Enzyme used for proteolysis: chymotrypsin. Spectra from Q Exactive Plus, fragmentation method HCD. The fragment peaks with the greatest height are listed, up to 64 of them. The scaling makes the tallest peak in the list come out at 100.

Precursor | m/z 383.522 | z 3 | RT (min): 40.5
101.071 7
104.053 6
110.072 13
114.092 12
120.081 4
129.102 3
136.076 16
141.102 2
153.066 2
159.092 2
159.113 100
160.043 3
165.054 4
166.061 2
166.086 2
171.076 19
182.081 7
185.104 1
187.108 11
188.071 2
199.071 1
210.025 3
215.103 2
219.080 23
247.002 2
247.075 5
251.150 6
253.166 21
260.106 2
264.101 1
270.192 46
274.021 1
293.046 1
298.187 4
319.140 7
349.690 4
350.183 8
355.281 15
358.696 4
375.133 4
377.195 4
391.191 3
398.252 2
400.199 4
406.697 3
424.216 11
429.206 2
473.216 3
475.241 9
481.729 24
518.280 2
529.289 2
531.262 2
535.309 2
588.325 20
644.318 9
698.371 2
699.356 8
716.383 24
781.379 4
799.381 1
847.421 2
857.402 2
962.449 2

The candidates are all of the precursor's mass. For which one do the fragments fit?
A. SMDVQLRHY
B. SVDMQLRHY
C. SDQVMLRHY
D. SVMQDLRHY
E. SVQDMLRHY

Option B.

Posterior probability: 99%
Interpreted peaks:
y1: 182.081
y2: 319.140
y3: 475.241
y4: 588.325
y5: 716.383
y5++: 358.696
y6: 847.421
y6++: 424.216
y7: 962.449
y7++: 481.729
y8++: 531.262
b2: 187.108
y5-NH3: 699.356
y5-NH3++: 350.183
y7-NH3++: 473.216
a2: 159.113
int. VD: 215.103
int. DM-CO: 219.080
int. DM: 247.075
int. MQ: 260.106
int. LR: 270.192
int. DMQ: 375.133
int. QLR: 398.252
int. MQLR: 529.289
int. QLRH: 535.309
immonium Q: 101.071
immonium M: 104.053
immonium H: 110.072
immonium Y: 136.076